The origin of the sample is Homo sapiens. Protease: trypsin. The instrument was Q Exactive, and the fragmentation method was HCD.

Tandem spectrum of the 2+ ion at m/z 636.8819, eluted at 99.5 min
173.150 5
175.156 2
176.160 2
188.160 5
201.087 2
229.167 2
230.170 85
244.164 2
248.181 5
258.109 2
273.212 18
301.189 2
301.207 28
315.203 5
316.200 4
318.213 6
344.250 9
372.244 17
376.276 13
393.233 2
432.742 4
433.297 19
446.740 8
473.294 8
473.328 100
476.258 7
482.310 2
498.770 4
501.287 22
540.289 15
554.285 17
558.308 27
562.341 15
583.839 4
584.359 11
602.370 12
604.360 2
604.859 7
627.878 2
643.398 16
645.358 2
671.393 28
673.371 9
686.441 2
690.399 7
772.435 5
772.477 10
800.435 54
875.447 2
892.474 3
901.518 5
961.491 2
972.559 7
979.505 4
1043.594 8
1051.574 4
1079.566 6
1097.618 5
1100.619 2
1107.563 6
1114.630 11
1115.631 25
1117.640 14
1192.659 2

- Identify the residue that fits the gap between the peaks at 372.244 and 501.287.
  The spacing comes out at 129.043. That corresponds to glutamate (E), residue mass 129.043.

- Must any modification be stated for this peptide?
  Yes, it has a TMT 6/10/11-plex tag on the N-terminus and a TMT 6/10/11-plex tag on K8.

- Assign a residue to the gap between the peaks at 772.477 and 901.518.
  Gap of 129.041 observed, consistent with residue mass 129.043 for glutamate (E).

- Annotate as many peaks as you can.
  376.276 y1, 473.328 y2, 602.370 y3, 772.477 y5, 901.518 y6, 972.559 y7, 301.207 b1, 372.244 b2, 501.287 b3, 558.308 b4, 671.393 b5, 800.435 b6, 584.359 y3-H2O, 273.212 a1, 344.250 a2, 473.294 a3, 643.398 a5, 772.435 a6, 627.878 prec-H2O++, 201.087 internal AE, 258.109 internal AEG, 230.170 tag ion

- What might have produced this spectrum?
  [+229.1629]-AAEGLEPK[+229.1629]
Assignment confidence: 99%

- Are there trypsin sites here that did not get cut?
  No.

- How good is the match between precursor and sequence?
  The theoretical value, m/z 636.8818, yields a relative error of +0.1 ppm.

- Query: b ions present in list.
  b1, b2, b3, b4, b5 and b6.